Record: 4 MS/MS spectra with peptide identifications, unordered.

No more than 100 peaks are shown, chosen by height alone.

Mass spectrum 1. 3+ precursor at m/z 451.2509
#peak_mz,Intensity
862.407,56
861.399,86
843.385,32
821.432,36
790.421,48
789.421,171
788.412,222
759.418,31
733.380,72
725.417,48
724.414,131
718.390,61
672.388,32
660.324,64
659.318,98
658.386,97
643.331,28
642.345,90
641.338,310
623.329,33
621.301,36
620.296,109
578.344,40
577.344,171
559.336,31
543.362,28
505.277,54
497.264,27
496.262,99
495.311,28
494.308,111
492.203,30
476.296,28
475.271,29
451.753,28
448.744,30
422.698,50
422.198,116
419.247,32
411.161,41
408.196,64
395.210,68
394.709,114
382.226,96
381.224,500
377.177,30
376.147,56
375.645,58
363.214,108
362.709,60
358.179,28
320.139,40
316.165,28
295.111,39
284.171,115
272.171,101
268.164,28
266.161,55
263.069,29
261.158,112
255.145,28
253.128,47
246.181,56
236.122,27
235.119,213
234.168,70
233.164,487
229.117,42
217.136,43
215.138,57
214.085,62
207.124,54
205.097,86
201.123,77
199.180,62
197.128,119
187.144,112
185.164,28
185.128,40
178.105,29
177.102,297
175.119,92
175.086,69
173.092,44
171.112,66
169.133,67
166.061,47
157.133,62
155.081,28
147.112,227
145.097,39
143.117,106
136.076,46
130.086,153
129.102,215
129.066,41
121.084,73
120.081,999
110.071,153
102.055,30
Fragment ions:
- y1 +K, 147.112
- y2 +V, 246.181
- y5 +LEA, 559.336
- y7 +DF, 821.432
- y8(2+) +K, 475.271
- b2 +VA, 171.112
- y1-H2O, 129.102
- y1-NH3, 130.086
- a2, 143.117
- Imm-E, 102.055
- Imm-F, 120.081
- Imm-F isotope, 121.084
Top candidate: VATEKDFLEAVK as its M+2 isotope 99%
Formula: C61H100N14O20; Theoretical neutral mass: 1348.7238 Da; Order not shown by the fragments: V1-A2, T3-E4, D6-F7, L8-A10

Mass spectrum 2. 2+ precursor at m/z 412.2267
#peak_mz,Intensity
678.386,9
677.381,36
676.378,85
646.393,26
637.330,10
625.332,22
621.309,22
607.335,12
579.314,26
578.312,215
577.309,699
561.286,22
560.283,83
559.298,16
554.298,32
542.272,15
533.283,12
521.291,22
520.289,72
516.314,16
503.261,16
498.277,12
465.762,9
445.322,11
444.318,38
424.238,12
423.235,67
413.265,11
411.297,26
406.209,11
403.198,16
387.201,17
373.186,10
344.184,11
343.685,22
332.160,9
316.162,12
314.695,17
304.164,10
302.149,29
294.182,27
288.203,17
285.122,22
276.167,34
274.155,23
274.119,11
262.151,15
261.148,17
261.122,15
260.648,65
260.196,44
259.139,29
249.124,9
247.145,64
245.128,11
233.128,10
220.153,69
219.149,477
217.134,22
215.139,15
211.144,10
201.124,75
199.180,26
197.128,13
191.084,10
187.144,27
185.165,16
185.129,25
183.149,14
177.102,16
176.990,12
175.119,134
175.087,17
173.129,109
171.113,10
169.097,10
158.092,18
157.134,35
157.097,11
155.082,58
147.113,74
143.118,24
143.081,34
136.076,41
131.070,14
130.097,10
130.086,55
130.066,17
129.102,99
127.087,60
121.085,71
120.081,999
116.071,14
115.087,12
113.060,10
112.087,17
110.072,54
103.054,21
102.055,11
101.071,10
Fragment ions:
- y1 +R, 175.119
- y2 +T, 276.167
- y3 +F, 423.235
- y4 +P, 520.289
- y4(2+), 260.648
- y5 +G, 577.309
- y6 +V, 676.378
- b2 +FV, 247.145
- b3 +G, 304.164
- y1-NH3, 158.092
- y2-NH3, 259.139
- y3-NH3, 406.209
- y4-NH3, 503.261
- y5-H2O, 559.298
- y5-NH3, 560.283
- a2, 219.149
- GP-CO internal, 127.087
- VG-CO internal, 129.102
- GP internal, 155.082
- VG internal, 157.097
- PF-CO internal, 217.134
- PF internal, 245.128
- FT internal, 249.124
- GPF internal, 302.149
- GPFT internal, 403.198
- Imm-R-NH3, 112.087
- Imm-F, 120.081
- Imm-F isotope, 121.085
- a2 isotope, 220.153
- y4(2+) isotope, 261.148
- y3 isotope, 424.238
- y4 isotope, 521.291
- y5-NH3 isotope, 561.286
- y5 isotope, 578.312
- y5 2nd isotope, 579.314
- y6 isotope, 677.381
- y6 2nd isotope, 678.386
Top candidate: FVGPFTR 99%
Formula: C40H58N10O9; Theoretical neutral mass: 822.4388 Da; Mass error: +0.0 ppm; Order not shown by the fragments: none

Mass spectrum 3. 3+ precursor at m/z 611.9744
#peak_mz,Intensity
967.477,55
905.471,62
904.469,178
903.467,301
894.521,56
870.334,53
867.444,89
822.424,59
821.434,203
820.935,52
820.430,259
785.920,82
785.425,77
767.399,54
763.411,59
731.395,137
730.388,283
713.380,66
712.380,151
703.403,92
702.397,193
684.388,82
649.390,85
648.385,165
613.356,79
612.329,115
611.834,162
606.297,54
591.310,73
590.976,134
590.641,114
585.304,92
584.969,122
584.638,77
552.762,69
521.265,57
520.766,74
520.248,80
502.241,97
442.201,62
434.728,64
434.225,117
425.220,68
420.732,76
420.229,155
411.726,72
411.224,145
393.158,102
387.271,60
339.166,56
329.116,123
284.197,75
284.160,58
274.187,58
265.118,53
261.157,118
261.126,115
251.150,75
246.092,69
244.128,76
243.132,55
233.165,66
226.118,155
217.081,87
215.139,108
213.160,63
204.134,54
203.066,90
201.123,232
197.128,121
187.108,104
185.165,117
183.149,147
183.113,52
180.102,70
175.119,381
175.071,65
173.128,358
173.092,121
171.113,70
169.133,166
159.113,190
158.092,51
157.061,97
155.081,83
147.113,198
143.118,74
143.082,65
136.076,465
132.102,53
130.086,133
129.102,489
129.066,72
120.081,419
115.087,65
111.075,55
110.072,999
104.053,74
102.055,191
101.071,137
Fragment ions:
- y1 +R, 175.119
- y2 +V, 274.187
- y3 +I, 387.271
- y5 +NF, 648.385
- y6 +D, 763.411
- y7 +G, 820.430
- y8 +M(+15.99), 967.477
- y9(2+) +H, 552.762
- b4, 520.248
- b6 +PI, 730.388
- b7 +H, 867.444
- b7(2+), 434.225
- y1-NH3, 158.092
- y8-CH4SO, 903.467
- y9-CH4SO(2+), 520.766
- b4-H2O, 502.241
- b6-H2O, 712.380
- b7-H2O(2+), 425.220
- a1, 102.055
- a2, 173.092
- a6, 702.397
- precursor-CH4SO(3+), 590.641
- precursor-NH3(3+), 606.297
- Imm-M, 104.053
- Imm-H, 110.072
- Imm-F, 120.081
- Imm-Y, 136.076
- Imm-H isotope, 111.075
- b7(2+) isotope, 434.728
- y9-CH4SO(2+) isotope, 521.265
- precursor-CH4SO(3+) isotope, 590.976
- precursor-CH4SO(3+) 2nd isotope, 591.310
- y5 isotope, 649.390
- a6 isotope, 703.403
- b6-H2O isotope, 713.380
- b6 isotope, 731.395
- y7 isotope, 821.434
- y8-CH4SO isotope, 904.469
- y8-CH4SO 2nd isotope, 905.471
Top candidate: EAYRPIHM(+15.99)GDNFIVR 99%
Formula: C81H124N24O23S; Theoretical neutral mass: 1832.8992 Da; Mass error: +1.2 ppm; Termini: one end was not made by the enzyme; Order not shown by the fragments: E1-R4, P5-I6, N11-F12

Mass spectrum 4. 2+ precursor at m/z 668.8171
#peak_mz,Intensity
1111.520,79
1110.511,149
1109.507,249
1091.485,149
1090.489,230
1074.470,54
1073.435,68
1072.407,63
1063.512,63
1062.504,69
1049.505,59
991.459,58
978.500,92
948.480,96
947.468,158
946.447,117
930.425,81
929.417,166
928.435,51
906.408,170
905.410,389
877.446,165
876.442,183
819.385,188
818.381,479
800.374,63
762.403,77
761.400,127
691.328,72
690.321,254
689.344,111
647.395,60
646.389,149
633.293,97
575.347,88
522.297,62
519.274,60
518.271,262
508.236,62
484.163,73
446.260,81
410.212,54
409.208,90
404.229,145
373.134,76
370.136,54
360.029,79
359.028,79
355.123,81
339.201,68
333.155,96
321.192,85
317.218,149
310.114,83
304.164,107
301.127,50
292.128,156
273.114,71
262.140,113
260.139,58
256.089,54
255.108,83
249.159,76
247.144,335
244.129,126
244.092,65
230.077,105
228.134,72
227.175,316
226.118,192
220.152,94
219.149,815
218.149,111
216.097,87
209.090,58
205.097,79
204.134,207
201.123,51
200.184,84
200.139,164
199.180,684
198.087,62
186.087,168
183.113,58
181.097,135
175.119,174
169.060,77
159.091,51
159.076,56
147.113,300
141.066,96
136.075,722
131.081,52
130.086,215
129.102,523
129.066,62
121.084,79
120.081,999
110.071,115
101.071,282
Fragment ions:
- y1 +R, 175.119
- y5, 575.347
- y6 +A, 646.389
- y7 +D, 761.400
- y8 +D, 876.442
- y9 +A, 947.468
- y10 +D, 1062.504
- b2 +GT, 159.076
- b3 +N, 273.114
- b2-H2O, 141.066
- b3-H2O, 255.108
- b3-NH3, 256.089
- b4-H2O, 370.136
- a2, 131.081
- y6 isotope, 647.395
- y7 isotope, 762.403
- y8 isotope, 877.446
- y10 isotope, 1063.512
Top candidate: GTNDADDASSLLR as its M+2 isotope 90%
Formula: C52H87N17O24; Theoretical neutral mass: 1333.6110 Da; Order not shown by the fragments: G1-T2, S9-L12

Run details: Origin (species): Drosophila melanogaster. Proteins were cut into peptides with trypsin. For these measurements the instrument was Q Exactive and fragmentation was done by HCD.